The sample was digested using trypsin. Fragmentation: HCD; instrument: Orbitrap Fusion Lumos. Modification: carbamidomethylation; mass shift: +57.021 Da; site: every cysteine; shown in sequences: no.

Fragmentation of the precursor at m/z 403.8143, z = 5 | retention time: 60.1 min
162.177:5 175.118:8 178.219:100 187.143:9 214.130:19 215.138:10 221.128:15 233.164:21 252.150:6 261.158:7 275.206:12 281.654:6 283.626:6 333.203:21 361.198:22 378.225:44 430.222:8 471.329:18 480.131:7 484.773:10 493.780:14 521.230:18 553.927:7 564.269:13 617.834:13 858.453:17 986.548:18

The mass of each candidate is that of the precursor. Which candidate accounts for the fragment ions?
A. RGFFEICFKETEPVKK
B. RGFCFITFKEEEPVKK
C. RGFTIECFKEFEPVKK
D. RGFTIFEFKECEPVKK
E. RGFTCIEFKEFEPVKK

Answer: B

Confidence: 99%
Fragment annotation: 214.13 b2, 275.21 y2, 333.20 a3, 361.20 b3, 471.33 y4, 484.77 y8-H2O^2, 493.78 y8^2, 521.23 b4, 617.83 y10^2, 858.45 y7, 986.55 y8